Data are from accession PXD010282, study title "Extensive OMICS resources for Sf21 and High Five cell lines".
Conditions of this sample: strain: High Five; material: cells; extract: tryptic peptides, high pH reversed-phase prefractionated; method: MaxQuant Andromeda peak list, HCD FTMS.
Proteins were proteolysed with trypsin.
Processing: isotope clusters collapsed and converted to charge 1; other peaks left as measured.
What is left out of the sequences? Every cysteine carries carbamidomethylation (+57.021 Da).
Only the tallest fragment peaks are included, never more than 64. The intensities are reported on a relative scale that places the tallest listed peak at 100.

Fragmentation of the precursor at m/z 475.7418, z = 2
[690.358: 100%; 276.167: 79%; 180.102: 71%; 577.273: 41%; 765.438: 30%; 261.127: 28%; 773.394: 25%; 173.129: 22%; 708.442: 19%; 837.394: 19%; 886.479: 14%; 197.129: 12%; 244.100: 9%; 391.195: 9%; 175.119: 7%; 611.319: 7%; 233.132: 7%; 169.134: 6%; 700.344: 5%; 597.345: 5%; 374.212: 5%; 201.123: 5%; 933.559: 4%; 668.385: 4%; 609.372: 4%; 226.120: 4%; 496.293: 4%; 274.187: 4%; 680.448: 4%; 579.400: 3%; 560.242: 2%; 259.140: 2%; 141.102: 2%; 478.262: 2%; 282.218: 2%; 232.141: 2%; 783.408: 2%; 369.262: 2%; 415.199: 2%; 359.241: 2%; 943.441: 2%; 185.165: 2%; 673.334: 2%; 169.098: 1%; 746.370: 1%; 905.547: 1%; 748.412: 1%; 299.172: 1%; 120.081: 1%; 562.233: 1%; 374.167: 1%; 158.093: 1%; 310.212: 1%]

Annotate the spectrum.
mz,ion
175.12,y1
276.17,y2
391.20,y3
577.27,y4
690.36,y5
837.39,y6
261.13,b2
374.21,b3
158.09,y1-NH3
259.14,y2-NH3
374.17,y3-NH3
560.24,y4-NH3
673.33,y5-NH3
773.39,y6-CH4SO
197.13,b2-CH4SO
310.21,b3-CH4SO
496.29,b4-CH4SO
611.32,b5-CH4SO
233.13,a2
415.20,internal-IWD
562.23,internal-M[+15.9949]IWD

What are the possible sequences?
  LM[+15.9949]IWDTR (prob. 0.99)

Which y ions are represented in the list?
y1, y2, y3, y4, y5 and y6.

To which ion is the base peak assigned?
Ion y5 is the peak at m/z 690.358: the last 5 residues (IWDTR), charge 1+.

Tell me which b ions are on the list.
b2 and b3.